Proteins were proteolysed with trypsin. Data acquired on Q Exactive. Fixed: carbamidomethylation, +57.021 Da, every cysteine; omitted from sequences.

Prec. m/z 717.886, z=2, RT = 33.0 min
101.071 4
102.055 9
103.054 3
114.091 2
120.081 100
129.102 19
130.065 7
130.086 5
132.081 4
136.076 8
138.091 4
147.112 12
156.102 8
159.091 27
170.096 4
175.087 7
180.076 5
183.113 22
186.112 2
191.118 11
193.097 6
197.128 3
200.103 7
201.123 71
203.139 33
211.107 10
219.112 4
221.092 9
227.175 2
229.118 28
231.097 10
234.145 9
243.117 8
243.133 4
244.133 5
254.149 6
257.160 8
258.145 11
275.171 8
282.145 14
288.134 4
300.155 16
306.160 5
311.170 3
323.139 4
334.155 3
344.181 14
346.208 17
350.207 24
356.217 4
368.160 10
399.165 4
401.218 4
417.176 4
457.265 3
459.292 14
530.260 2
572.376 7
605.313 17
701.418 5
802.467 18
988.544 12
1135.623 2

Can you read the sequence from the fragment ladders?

The 2+ precursor at m/z 717.886 corresponds to a neutral mass of 1433.757 Da.

y series | from C-terminus | start H2O + H+ (19.018):
y1 147.112: +128.094 = K
y2 275.171: +128.059 = Q
y3 346.208: +71.037 = A
y4 459.292: +113.084 = L/I
y5 572.376: +113.084 = L/I
y6 701.418: +129.042 = E
y7 802.467: +101.049 = T
y8 988.544: +186.077 = W
y9 1135.623: +147.079 = F
Gap between the last y ion and the whole peptide (MH+): 299.14 = a gap, not read here

Series: b; read from: N-terminus; start: a proton (1.007):
b2 229.118: +228.111 = perhaps D + L/I, or E + V, or M + P (order unknown)
b3 300.155: +71.037 = A

The steps fix <228.111>AFWTELLAQK, where a mass stands for residues that they leave open. L = Leu or Ile.

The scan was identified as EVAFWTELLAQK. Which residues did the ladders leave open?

228.111: EV, 228.111 by calculation
Calculated mass 1433.755 Da; observed 1433.757 Da.

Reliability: 99%
Peak assignments:
mz,ion
101.07,imm Q
102.06,a1
120.08,imm F
129.10,y1-18
130.09,y1-17
147.11,y1
159.09,imm W
191.12,int(AF-28)
200.10,int(AQ)
201.12,a2
211.11,b2-18
219.11,int(AF)
227.18,int(LL)
229.12,b2
231.10,int(TE)
243.13,int(EL)
257.16,y2-18
258.15,y2-17
275.17,y2
282.15,b3-18
288.13,int(WT)
300.16,b3
306.16,int(FW-28)
334.16,int(FW)
344.18,int(TEL)
346.21,y3
356.22,int(ELL)
399.17,int(WTE-18)
417.18,int(WTE)
457.27,int(TELL)
459.29,y4
530.26,int(WTEL)
572.38,y5
701.42,y6
802.47,y7
988.54,y8
1135.62,y9